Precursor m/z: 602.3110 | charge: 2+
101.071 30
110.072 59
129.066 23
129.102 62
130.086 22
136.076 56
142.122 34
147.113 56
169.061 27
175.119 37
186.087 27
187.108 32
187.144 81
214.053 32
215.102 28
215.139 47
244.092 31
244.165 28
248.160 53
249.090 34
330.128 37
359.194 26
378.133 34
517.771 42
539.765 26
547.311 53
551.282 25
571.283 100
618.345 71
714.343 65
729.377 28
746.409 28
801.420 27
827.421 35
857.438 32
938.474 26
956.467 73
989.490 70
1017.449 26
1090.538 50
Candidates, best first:
1. ITDQQAGLETK (confidence 0.90)
Elemental formula: C50H86N14O20 | Calculated monoisotopic mass: 1202.6143 Da | Precursor error: -5.7 ppm | Share of listed intensity explained: 56% | Bond coverage: 9 of 10 | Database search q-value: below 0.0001 | From protein: RE45108p (Dmel\CG4611, Q9VRJ7) | Location: 53-63 | Stretches of unproven order: D3-Q4
Interpreted peaks: y1 147.113; y2 248.160; y5 547.311; y6 618.345; y7 746.409; y9 989.490; y10 1090.538; b2 215.139; b7 714.343; b8 827.421; b9 956.467; y1-H2O 129.102; y1-NH3 130.086; y3-H2O 359.194; y7-NH3 729.377; y8-NH3 857.438; a2 187.144; AG internal 129.066; DQ internal 244.092; Q immonium 101.071

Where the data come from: Organism of origin: Drosophila melanogaster. The proteins underwent trypsin digestion. Note that the data were acquired on Q Exactive with HCD fragmentation.